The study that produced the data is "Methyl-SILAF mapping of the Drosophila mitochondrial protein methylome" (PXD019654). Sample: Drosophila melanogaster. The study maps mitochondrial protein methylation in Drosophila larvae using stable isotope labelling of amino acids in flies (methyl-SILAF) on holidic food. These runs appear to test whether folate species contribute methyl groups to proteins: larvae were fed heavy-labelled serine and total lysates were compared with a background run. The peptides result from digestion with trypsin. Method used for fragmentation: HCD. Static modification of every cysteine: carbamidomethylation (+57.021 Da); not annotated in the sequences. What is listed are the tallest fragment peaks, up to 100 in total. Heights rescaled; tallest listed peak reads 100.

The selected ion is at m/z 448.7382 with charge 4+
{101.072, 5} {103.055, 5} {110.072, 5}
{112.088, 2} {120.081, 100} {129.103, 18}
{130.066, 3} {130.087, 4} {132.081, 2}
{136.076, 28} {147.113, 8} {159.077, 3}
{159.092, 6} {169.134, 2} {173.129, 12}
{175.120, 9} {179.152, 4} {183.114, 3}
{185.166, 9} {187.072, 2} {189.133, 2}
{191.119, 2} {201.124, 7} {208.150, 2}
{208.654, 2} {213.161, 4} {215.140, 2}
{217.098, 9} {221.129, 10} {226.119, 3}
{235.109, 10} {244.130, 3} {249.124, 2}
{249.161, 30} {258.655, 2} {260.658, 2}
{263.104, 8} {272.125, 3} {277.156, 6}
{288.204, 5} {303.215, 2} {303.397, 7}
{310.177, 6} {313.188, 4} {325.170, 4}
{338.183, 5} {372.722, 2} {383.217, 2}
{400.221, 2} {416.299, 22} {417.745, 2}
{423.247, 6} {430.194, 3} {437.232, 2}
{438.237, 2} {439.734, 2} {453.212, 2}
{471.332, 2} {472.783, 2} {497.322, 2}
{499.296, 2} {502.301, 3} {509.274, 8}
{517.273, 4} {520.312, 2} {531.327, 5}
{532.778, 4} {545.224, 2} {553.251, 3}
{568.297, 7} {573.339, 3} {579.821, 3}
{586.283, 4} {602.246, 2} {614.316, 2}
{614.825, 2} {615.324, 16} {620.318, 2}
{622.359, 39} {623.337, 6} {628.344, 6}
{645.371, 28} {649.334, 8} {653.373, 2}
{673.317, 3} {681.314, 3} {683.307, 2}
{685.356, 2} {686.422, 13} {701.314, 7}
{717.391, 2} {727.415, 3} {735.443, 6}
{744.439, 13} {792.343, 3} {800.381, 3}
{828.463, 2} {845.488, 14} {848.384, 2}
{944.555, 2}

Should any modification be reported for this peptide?
No.

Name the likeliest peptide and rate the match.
{"FDADKDGVVTVNDIRK": 0.99}

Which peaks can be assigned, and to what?
imm. R-NH3 112.088
imm. F 120.081
y1-H2O 129.103
y1-NH3 130.087
y1 147.113
y3++ 208.654
a2 235.109
b2 263.104
internal-DGV 272.125
y2 303.215
y6++ 372.722
y14++++ 383.217
internal-KDGV 400.221
y3 416.299
y7++ 423.247
internal-DADK 430.194
y8++ 472.783
y4 531.327
y5-NH3 628.344
y5 645.371
y6-NH3 727.415
y6 744.439
y7-NH3 828.463
y7 845.488
b8 848.384
y8 944.555